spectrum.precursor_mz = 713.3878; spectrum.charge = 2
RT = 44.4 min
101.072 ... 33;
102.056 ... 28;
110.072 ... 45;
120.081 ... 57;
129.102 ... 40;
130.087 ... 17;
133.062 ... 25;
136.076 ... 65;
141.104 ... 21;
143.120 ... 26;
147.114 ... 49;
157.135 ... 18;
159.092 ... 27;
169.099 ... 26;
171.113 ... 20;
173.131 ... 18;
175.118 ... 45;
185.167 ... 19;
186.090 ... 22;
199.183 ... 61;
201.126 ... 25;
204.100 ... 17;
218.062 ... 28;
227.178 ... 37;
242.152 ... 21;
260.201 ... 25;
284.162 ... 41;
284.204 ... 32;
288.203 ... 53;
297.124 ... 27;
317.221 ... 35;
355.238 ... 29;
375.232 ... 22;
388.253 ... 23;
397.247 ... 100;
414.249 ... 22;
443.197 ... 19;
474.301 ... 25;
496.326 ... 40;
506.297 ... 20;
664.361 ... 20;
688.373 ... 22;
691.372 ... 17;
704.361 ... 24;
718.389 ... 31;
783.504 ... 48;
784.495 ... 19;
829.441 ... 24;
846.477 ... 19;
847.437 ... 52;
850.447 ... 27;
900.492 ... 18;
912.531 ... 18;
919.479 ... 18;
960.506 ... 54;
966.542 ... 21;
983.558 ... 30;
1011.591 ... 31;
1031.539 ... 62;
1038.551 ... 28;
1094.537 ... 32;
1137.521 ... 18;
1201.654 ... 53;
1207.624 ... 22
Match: (fo)-TGQQAEPLVVDLK (0.75)
Annotation:
* 101.072 = Q immonium
* 102.056 = a1
* 129.102 = y1-H2O
* 130.087 = y1-NH3
* 147.114 = y1
* 260.201 = y2
* 297.124 = b3-H2O
* 375.232 = y3
* 443.197 = b4
* 474.301 = y4
* 783.504 = y7
* 912.531 = y8
* 966.542 = y9-NH3
* 983.558 = y9

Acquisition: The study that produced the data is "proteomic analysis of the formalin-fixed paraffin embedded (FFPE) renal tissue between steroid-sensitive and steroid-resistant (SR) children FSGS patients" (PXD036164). The specimen is from Homo sapiens. The sample: material: kidney biopsy, formalin-fixed paraffin-embedded; clinical group: focal segmental glomerulosclerosis (children). Proteins were digested with trypsin. The instrument was Q Exactive HF, and the fragmentation method was HCD.